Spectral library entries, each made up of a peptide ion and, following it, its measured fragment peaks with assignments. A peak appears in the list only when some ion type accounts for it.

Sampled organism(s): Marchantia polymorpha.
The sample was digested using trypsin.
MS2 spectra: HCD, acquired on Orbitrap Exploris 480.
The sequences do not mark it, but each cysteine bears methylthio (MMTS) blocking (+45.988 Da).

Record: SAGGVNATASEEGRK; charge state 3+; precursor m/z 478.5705
129.10[15][y1-H2O] 130.09[8][y1-NH3] 131.08[100][a2] 147.11[17][y1] 158.09[5][internal NA-CO]
159.08[35][b2] 186.09[6][internal NA] 214.12[9][internal VN] 273.12[4][b4] 360.23[5][y3]
439.22[5][y8²⁺] 474.74[6][y9²⁺] 489.28[9][y4] 531.76[7][y10²⁺] 618.32[6][y5]
638.32[9][y13²⁺] 705.35[24][y6] 759.37[4][y7-NH3] 776.39[31][y7] 877.44[35][y8]
948.47[14][y9] 1062.52[11][y10]
Match confidence: near certain

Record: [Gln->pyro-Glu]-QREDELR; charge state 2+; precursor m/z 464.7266
158.09[22][y1-NH3] 175.12[67][y1] 240.15[6][a2] 245.08[4][internal ED] 251.11[16][b2-NH3]
268.14[16][b2] 271.18[7][y2-NH3] 288.20[83][y2] 369.19[5][a3] 380.16[5][b3-NH3]
399.23[7][y3-H2O] 417.24[37][y3] 455.72[7][precursor-H2O²⁺] 512.21[65][b4] 532.27[23][y4]
613.26[26][a5] 641.25[100][b5] 643.30[17][y5-H2O] 661.31[41][y5] 726.34[11][a6]
754.34[21][b6]
Match confidence: near certain